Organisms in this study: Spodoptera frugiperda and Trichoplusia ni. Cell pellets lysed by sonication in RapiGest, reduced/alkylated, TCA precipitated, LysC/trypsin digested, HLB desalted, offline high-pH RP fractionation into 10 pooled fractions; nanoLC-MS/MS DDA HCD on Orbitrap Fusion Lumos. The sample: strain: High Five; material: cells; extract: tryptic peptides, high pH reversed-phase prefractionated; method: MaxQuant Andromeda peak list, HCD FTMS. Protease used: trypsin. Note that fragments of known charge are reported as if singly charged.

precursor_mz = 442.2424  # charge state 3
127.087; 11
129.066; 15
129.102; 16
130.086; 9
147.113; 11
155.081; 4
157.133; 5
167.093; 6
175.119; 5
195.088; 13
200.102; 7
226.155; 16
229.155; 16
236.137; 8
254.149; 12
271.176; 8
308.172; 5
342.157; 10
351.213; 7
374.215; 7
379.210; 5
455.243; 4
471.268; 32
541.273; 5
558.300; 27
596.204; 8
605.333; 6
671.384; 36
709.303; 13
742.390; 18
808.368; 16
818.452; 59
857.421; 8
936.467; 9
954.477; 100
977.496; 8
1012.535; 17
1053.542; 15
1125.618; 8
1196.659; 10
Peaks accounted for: 175.12 -> y1 +R; 374.22 -> y3 +AQ; 471.27 -> y4 +P; 236.14 -> y4(2+); 558.30 -> y5 +S; 671.38 -> y6 +L; 818.45 -> y7 +F; 1012.54 -> y9 +GH; 1125.62 -> y10 +L; 1196.66 -> y11 +A; 129.07 -> b2 +GA; 200.10 -> b3 +A; 541.27 -> y5-NH3; 308.17 -> int. LGH; 342.16 -> int. GHF; 379.21 -> int. ALGH; 455.24 -> int. LGHF
Shortlist: {"GAALGHFLSPAQR": 0.99}
Explained intensity: 44% | Bond coverage: 9 of 12 | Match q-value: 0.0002 | Protein match: Aspartyl/asparaginyl beta-hydroxylase isoform X1 (LOC113496816, A0A7E5VUF0) | Position in protein: 879-891 | Organism: Trichoplusia ni | Measured neutral mass: 1323.705 Da | Order not fixed by the main ion series: G1-A2, G5-H6, A11-Q12